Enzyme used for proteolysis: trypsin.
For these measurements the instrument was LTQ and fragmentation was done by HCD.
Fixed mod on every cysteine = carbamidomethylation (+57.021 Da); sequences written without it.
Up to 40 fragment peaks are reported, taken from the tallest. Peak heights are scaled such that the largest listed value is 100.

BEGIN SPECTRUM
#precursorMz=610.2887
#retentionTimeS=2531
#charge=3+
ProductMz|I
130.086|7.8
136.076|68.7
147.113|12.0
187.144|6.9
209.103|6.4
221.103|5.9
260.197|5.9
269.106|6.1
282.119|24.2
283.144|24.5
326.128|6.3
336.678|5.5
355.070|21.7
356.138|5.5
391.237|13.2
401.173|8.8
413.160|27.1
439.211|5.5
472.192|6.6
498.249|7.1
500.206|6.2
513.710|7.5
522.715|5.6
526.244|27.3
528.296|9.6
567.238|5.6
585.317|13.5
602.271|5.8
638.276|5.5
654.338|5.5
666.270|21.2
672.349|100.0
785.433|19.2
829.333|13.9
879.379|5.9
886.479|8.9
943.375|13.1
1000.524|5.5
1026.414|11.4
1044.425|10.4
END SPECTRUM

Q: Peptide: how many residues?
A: Peptide length = 15 residues.

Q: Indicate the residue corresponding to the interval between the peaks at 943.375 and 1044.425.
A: The two peaks differ by 101.050; this matches threonine (T), residue mass 101.048.

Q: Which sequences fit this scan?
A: YFM[Oxidation]HAYNTISGHMLK [0.99]

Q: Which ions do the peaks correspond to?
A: y6 672.349, immonium Y 136.076, internal-SGHM 413.160, a2 283.144, internal-SGH 282.119, b5 666.270, y7 785.433, b6 829.333, y5 585.317, y3 391.237, b7 943.375, y1 147.113, b8-H2O 1026.414, b8 1044.425, y4 528.296, y8 886.479, y1-NH3 130.086, b8-H2O++ 513.710, b7++ 472.192, internal-HA 209.103, internal-GHM 326.128, internal-HM 269.106, y2 260.197, b7-CH4SO 879.379, b5-CH4SO 602.271, b8++ 522.715, internal-M[Oxidation]HA 356.138, a5 638.276, y6-H2O 654.338, y6++ 336.678, y9 1000.524, internal-GHML 439.211

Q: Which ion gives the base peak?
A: The signal at m/z 672.349 corresponds to y6, namely the last 6 residues (SGHMLK), charge 1+.

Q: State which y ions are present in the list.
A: y1, y2, y3, y4, y5, y6, y7, y8 and y9.